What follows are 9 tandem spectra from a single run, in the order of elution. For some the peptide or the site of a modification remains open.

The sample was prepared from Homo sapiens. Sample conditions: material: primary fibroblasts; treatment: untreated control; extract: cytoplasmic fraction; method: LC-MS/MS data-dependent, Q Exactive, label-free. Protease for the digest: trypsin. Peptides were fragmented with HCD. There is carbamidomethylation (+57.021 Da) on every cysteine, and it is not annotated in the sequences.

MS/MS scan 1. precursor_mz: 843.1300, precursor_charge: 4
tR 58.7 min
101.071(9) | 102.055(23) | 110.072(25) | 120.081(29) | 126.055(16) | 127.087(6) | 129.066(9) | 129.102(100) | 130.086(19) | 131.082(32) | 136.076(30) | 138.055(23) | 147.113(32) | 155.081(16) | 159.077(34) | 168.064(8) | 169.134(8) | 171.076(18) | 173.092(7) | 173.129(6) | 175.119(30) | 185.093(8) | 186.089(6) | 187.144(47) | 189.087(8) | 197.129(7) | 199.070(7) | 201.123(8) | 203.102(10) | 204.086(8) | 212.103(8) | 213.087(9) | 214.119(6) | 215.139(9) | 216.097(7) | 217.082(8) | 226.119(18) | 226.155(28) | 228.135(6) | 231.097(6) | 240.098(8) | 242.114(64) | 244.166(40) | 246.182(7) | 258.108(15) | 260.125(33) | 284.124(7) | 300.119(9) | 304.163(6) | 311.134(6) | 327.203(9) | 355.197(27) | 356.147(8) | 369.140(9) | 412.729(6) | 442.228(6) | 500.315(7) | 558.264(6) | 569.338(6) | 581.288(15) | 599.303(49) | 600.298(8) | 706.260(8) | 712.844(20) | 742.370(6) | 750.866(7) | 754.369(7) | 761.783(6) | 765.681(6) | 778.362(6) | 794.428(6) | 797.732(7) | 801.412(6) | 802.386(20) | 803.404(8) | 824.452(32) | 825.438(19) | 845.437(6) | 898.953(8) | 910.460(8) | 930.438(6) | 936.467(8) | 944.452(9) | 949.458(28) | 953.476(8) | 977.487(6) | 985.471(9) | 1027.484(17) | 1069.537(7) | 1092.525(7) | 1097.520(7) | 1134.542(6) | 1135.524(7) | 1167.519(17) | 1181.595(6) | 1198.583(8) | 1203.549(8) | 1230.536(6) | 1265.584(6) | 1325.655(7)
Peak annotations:
y1: 147.11
y2: 244.17
y5: 599.30
y7: 824.45
y7^2: 412.73
y10: 1181.60
y12: 1325.66
y20^2: 1167.52
b2: 159.08
b3: 260.13
y1-H2O: 129.10
y1-NH3: 130.09
y2-H2O: 226.16
y5-H2O: 581.29
y8-NH3: 936.47
y20-CH4SO^2: 1135.52
b3-H2O: 242.11
b4-H2O: 355.20
b5-H2O: 442.23
a2: 131.08
int EEP: 356.15
Q immonium: 101.07
E immonium: 102.06
Assignment: SATLSSTESTASEMQEEM[Oxidation]KGSVEEPKPEEPK (45%); else SATLSSTESTASEM[Oxidation]QEEMKGSVEEPKPEEPK (45%)
Neutral mass: 3368.491 Da

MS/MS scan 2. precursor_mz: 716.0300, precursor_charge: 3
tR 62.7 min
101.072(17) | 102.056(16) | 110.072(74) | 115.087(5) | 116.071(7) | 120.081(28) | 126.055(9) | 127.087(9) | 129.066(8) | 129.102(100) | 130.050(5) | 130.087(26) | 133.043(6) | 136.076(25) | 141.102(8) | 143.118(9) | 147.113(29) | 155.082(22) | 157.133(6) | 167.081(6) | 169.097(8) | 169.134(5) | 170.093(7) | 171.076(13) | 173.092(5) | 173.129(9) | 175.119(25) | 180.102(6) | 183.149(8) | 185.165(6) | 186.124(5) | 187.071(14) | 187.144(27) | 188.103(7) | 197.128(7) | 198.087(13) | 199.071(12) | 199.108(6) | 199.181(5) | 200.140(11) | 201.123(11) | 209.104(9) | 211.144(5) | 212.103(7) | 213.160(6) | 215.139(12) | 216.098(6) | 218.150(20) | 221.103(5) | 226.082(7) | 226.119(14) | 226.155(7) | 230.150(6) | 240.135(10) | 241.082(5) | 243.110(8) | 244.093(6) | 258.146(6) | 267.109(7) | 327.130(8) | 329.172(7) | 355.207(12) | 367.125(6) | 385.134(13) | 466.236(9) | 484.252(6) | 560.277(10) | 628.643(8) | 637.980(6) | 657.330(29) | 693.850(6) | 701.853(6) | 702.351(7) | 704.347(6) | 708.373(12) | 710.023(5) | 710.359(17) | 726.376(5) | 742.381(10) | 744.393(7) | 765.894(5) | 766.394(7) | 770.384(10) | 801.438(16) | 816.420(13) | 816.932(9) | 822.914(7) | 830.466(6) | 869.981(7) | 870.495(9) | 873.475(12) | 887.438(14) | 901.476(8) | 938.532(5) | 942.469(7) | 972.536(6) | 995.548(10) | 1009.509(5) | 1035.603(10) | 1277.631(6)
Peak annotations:
y1: 147.11
y2: 218.15
y3: 355.21
y4: 484.25
y6: 726.38
y8: 995.55
y11^2: 701.85
y12^2: 765.89
y13^2: 816.42
y15^2: 901.48
y17^2: 1009.51
b2: 216.10
b7: 744.39
y1-H2O: 129.10
y1-NH3: 130.09
y2-H2O: 200.14
y2-NH3: 201.12
y4-H2O: 466.24
y6-H2O: 708.37
b2-H2O: 198.09
b2-NH3: 199.07
b3-H2O: 327.13
b4-NH3: 385.13
b12-NH3^2: 702.35
b14-H2O^2: 822.91
b15-H2O^2: 887.44
a1: 101.07
a2: 188.10
prec-H2O^3: 710.02
prec-NH3^3: 710.36
E immonium: 102.06
H immonium: 110.07
Y immonium: 136.08
y12^2 iso1: 766.39
Assignment: QSEGLTKEYDRLLEEHAK (99%)
Modifications: none
Neutral mass: 2145.068 Da

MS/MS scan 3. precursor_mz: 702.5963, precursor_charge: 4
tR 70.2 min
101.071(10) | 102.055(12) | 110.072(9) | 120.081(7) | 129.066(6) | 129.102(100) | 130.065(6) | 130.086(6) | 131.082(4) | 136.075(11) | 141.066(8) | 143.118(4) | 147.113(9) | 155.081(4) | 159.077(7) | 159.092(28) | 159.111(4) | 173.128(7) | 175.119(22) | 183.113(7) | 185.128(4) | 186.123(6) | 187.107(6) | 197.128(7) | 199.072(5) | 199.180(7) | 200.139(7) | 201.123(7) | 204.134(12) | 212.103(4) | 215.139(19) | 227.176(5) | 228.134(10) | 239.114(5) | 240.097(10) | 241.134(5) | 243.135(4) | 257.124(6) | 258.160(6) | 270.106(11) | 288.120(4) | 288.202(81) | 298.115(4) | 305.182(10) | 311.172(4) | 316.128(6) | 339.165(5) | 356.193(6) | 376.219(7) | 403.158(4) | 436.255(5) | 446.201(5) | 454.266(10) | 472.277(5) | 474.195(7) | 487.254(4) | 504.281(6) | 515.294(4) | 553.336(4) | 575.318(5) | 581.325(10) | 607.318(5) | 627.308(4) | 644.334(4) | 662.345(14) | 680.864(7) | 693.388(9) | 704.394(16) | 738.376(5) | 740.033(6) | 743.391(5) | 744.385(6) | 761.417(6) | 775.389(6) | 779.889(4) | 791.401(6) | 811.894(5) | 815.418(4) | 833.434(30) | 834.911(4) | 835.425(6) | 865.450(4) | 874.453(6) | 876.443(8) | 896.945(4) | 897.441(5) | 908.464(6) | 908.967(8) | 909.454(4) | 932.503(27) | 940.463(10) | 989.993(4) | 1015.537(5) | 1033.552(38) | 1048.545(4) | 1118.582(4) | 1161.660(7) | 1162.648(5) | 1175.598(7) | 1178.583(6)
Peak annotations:
y1: 147.11
y2: 204.13
y3: 305.18
y4: 376.22
y5: 504.28
y6: 575.32
y7: 662.35
y8: 761.42
y9: 876.44
y12: 1118.58
y13: 1175.60
y15^2: 680.86
y16^2: 738.38
y17^2: 811.89
y19^2: 896.95
y20^2: 940.46
y20^3: 627.31
y21^2: 989.99
b2: 159.08
b3: 288.12
b4: 474.20
y1-H2O: 129.10
y1-NH3: 130.09
y2-H2O: 186.12
y2-NH3: 187.11
y5-NH3: 487.25
y7-H2O: 644.33
y8-NH3: 744.39
y20-CH4SO^2: 908.46
b2-H2O: 141.07
b3-H2O: 270.11
a2: 131.08
a4: 446.20
int VQQ: 356.19
int SEW: 403.16
Q immonium: 101.07
E immonium: 102.06
W immonium: 159.09
y19^2 iso1: 897.44
y20-CH4SO^2 iso1: 908.97
Assignment: ASEWVQQVSGLM[Oxidation]DGKGGGKDVSAQATGK (99%)
Modifications: oxidation on M12
Neutral mass: 2806.356 Da

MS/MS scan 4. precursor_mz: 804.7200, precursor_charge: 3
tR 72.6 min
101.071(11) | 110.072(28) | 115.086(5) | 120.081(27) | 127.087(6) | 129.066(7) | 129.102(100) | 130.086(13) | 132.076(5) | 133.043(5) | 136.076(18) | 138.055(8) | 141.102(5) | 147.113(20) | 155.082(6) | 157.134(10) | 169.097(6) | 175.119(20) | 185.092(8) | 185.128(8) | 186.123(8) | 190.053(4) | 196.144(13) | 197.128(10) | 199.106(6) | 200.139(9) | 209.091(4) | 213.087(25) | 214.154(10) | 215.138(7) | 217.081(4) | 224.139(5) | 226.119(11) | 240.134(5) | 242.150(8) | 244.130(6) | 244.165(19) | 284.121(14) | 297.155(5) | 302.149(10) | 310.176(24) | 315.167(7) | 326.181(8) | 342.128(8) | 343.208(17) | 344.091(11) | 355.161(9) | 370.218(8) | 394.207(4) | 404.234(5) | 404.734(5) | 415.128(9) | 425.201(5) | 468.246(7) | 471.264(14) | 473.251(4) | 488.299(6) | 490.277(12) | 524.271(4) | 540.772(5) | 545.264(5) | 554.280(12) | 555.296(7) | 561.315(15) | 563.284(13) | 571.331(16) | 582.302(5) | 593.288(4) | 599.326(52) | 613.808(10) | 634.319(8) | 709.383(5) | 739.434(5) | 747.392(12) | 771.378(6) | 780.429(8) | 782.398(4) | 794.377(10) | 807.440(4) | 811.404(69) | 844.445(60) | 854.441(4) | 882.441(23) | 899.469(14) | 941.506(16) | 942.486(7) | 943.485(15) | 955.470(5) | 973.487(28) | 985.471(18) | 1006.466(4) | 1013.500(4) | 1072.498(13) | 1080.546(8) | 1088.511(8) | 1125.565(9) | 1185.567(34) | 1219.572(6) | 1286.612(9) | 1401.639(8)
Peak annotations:
y1: 175.12
y3: 343.21
y4: 490.28
y5: 561.32
y6: 747.39
y7: 844.45
y8: 973.49
y9: 1088.51
y10: 1185.57
y10^2: 593.29
y11: 1286.61
y12: 1401.64
b4: 370.22
b5: 471.26
b6: 599.33
b8: 811.40
b9: 882.44
b11: 1125.57
b11^2: 563.28
b12^2: 613.81
y3-NH3: 326.18
y4-NH3: 473.25
y8-H2O: 955.47
b6-NH3: 582.30
b8-NH3: 794.38
b11-H2O^2: 554.28
a6: 571.33
a9: 854.44
int PA-CO: 141.10
int PA: 169.10
int PD-CO: 185.09
int TP: 199.11
int AK: 200.14
int PD: 213.09
int DT: 217.08
int QP: 226.12
int KD: 244.13
int DAK: 315.17
int PDE: 342.13
Q immonium: 101.07
F immonium: 120.08
Assignment: RAAATQPDAKDTPDEPWAFPAR picked at isotope +1 (90%)
Modifications: none
Neutral mass: 2411.138 Da (M+1 peak)

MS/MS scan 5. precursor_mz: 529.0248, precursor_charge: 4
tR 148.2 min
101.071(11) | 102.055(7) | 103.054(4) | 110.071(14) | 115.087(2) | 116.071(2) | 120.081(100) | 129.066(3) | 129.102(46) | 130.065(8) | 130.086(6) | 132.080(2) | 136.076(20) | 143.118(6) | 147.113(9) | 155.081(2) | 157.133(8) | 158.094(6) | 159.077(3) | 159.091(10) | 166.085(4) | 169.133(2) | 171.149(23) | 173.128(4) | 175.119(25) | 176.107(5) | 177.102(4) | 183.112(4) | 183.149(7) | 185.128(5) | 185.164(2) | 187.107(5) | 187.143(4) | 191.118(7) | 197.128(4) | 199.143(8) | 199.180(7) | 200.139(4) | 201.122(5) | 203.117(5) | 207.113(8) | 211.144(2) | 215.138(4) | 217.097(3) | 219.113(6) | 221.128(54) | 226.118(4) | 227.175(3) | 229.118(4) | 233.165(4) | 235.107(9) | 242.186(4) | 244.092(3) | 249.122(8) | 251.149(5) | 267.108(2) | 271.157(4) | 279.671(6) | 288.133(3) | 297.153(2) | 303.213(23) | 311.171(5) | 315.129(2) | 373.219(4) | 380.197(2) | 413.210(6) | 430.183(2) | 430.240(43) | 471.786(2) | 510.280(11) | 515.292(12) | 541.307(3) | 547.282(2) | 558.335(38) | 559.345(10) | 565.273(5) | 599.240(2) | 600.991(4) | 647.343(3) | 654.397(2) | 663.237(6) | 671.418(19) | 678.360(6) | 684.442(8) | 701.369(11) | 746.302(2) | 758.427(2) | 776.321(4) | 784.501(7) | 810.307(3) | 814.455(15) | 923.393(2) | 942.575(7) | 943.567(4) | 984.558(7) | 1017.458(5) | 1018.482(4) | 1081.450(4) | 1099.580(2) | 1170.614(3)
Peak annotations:
y1: 175.12
y3: 373.22
y4: 430.24
y5: 558.34
y5^2: 279.67
y6: 671.42
y7: 784.50
y9: 942.58
y9^2: 471.79
b2: 249.12
y1-NH3: 158.09
y4-NH3: 413.21
y4-NH3^2: 207.11
y5-NH3: 541.31
y5-NH3^2: 271.16
y6-NH3: 654.40
a2: 221.13
int GP: 155.08
int AL-CO: 157.13
int SA: 159.08
int AL: 185.13
int LI-CO: 199.18
int DL-CO: 201.12
int FS-H2O: 217.10
int LI: 227.18
int DL: 229.12
int FS: 235.11
int IK: 242.19
E immonium: 102.06
F immonium: 120.08
Assignment: TFEDRM[Oxidation]DLFSALIKGPTR (90%)
Modifications: oxidation on M6
Neutral mass: 2112.070 Da

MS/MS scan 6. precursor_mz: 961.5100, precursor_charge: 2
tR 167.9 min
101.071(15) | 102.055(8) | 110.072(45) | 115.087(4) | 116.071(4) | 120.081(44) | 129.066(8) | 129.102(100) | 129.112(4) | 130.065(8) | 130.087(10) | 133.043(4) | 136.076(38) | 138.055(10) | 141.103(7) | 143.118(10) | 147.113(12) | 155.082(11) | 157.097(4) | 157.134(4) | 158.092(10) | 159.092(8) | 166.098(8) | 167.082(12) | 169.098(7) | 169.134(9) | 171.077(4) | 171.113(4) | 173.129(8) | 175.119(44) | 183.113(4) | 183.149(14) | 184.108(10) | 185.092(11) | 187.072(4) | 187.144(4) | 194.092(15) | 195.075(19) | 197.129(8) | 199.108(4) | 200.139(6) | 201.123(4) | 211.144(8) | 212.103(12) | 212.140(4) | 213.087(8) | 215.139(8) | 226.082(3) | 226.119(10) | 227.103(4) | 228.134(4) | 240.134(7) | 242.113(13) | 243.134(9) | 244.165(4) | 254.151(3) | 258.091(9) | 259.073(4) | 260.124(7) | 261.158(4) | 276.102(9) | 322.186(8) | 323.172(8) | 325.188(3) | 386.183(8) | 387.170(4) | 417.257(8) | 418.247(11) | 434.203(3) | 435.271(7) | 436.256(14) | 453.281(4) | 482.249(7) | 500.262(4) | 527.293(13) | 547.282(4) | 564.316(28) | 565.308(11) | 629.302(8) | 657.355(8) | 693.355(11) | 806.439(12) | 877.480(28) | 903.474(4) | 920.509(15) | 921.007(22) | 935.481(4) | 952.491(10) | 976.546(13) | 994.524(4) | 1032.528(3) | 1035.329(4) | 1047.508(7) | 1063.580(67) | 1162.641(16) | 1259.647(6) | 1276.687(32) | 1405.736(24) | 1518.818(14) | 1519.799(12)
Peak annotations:
y1: 175.12
y4: 564.32
y5: 693.36
y6: 806.44
y7: 877.48
y8: 976.55
y9: 1063.58
y10: 1162.64
y11: 1276.69
y12: 1405.74
y13: 1518.82
b2: 276.10
y1-NH3: 158.09
y4-NH3: 547.28
b2-CH4SO: 212.10
b2-H2O: 258.09
b2-NH3: 259.07
b3-H2O: 386.18
b3-NH3: 387.17
b4-CH4SO: 453.28
b5-NH3: 629.30
a1: 101.07
E immonium: 102.06
F immonium: 120.08
R immonium: 129.11
Assignment: QM[Oxidation]KLENVSVALEFLER (99%)
Modifications: oxidation on M2
Neutral mass: 1921.005 Da

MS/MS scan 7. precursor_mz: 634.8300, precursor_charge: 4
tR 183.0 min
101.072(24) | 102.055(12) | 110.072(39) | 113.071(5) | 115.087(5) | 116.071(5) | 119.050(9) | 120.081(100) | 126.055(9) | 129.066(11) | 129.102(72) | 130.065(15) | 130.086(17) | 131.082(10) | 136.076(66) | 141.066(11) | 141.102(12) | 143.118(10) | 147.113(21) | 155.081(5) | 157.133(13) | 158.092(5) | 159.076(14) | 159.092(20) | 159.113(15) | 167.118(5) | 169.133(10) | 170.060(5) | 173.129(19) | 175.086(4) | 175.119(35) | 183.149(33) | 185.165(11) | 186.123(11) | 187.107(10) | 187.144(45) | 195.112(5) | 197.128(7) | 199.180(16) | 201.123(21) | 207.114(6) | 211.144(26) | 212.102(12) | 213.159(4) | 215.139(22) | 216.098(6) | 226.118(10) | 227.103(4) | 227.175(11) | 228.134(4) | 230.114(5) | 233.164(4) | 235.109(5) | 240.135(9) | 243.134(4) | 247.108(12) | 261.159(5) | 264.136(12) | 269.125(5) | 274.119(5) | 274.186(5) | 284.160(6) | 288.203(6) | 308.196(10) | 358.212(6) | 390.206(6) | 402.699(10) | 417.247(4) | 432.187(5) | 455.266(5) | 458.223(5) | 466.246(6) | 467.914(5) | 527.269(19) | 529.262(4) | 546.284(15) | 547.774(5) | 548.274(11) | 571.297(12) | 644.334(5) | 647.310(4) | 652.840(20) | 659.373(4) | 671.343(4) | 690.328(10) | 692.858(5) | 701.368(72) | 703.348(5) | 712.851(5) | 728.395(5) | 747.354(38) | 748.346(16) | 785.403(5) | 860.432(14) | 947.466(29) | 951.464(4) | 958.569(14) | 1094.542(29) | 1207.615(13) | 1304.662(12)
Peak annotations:
y1: 175.12
y3: 390.21
y4: 527.27
y4^2: 264.14
y5: 690.33
y6: 747.35
y7: 860.43
y8: 947.47
y9: 1094.54
y9^2: 547.77
y10: 1207.62
y11: 1304.66
y11^2: 652.84
y12^2: 701.37
y12^3: 467.91
y1-NH3: 158.09
y11-NH3^2: 644.33
y12-NH3^2: 692.86
b2-H2O: 274.12
b4-H2O: 432.19
b6-NH3: 647.31
b7-H2O: 703.35
a1: 101.07
int AS-CO: 131.08
int AS-H2O: 141.07
int AS: 159.08
int PP-CO: 167.12
int SL-CO: 173.13
int LP-CO: 183.15
int LT-CO: 187.14
int PP: 195.11
int LT-H2O: 197.13
int SL: 201.12
int YA-CO: 207.11
int LP: 211.14
int TQ-H2O: 212.10
int LT: 215.14
int QS: 216.10
int TQ: 230.11
int LF-CO: 233.16
int YA: 235.11
int LF: 261.16
int LPP: 308.20
int PLF: 358.21
int PPLF: 455.27
H immonium: 110.07
F immonium: 120.08
Y immonium: 136.08
y9^2 iso1: 548.27
Assignment: QYASLTGTQALPPLFSLGYHQSR picked at isotope +1 (90%)
Modifications: none
Neutral mass: 2535.291 Da (M+1 peak)

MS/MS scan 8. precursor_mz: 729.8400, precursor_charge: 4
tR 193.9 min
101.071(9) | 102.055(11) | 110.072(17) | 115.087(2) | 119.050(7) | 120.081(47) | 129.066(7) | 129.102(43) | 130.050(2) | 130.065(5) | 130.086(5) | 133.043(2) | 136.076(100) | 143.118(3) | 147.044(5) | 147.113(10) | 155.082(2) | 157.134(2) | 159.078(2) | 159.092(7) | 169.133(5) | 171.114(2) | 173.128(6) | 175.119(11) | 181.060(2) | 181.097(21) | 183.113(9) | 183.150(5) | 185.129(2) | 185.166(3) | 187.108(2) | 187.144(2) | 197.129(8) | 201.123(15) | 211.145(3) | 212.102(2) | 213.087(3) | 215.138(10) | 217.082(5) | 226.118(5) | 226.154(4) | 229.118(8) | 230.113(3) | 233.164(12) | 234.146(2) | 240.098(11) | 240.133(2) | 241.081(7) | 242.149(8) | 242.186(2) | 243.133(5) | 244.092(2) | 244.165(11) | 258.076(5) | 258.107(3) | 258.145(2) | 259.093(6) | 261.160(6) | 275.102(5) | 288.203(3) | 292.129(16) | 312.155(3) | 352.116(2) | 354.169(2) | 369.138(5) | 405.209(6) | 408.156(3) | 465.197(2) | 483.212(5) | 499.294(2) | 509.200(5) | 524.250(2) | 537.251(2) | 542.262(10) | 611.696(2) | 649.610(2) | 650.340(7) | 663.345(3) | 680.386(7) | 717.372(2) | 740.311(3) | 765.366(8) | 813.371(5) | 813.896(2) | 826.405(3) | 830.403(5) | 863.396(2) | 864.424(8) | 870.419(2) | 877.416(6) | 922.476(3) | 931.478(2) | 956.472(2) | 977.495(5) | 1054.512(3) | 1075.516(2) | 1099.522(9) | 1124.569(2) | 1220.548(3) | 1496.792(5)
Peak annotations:
y1: 147.11
y2: 234.15
y4: 405.21
y5: 542.26
y10: 1220.55
y13^2: 813.37
y14^2: 877.42
b2: 292.13
y1-H2O: 129.10
y1-NH3: 130.09
y9-H2O^2: 537.25
b2-NH3: 275.10
Q immonium: 101.07
E immonium: 102.06
H immonium: 110.07
F immonium: 120.08
C(cam) immonium: 133.04
Y immonium: 136.08
Assignment: YQQ[Deamidated]ELEEEIKELYENFCKHNGSK (75%); else YQQELEEEIKELYENFCKHNGSK picked at isotope +1 (15%)
Neutral mass: 2915.331 Da

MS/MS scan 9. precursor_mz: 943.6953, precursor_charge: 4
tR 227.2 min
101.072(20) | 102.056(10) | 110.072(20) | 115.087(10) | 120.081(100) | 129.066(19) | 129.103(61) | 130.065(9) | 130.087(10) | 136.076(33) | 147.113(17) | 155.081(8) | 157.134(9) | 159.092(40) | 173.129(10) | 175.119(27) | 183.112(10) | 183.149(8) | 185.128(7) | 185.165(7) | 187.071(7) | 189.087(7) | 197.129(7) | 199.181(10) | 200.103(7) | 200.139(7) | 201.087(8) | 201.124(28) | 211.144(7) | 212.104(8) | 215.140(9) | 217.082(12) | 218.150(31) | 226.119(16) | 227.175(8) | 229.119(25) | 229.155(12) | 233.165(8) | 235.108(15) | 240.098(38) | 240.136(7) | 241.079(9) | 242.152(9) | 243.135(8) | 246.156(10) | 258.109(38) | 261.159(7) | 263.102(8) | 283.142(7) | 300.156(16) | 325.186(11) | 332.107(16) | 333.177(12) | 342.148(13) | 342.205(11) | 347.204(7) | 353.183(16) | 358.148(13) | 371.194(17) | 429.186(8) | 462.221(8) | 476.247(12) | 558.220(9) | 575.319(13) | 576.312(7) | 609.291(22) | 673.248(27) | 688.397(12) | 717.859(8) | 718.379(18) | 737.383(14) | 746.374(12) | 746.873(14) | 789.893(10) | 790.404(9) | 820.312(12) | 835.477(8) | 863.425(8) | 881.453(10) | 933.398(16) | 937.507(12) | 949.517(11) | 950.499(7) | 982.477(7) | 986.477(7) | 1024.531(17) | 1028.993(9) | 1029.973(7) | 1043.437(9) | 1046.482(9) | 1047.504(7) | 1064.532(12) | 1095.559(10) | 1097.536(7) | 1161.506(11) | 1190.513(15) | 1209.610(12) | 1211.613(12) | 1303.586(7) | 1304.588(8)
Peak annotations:
y1: 147.11
y2: 218.15
y3: 333.18
y4: 462.22
y5: 609.29
y6: 737.38
y8: 937.51
y9: 1024.53
y10: 1095.56
y11: 1209.61
y13^2: 717.86
y14^2: 746.37
y15^2: 789.89
y16^2: 863.43
b2: 258.11
b3: 371.19
b9: 1043.44
b10: 1190.51
b11: 1303.59
y1-H2O: 129.10
y1-NH3: 130.09
y2-H2O: 200.14
y2-NH3: 201.12
b2-H2O: 240.10
b2-NH3: 241.08
b3-H2O: 353.18
a1: 102.06
int GPQ: 283.14
int LDA: 300.16
int SED: 332.11
int PPM[Oxidation]: 342.15
int LLD: 342.21
int PPM[Oxidation]SE: 558.22
int PPM[Oxidation]SED: 673.25
Q immonium: 101.07
F immonium: 120.08
y14^2 iso1: 746.87
b11 iso1: 1304.59
Assignment: EQLPPM[Oxidation]SEDFLLDALSEDFSGPQNASSLKFEDAK (99%)
Modifications: oxidation on M6
Neutral mass: 3770.752 Da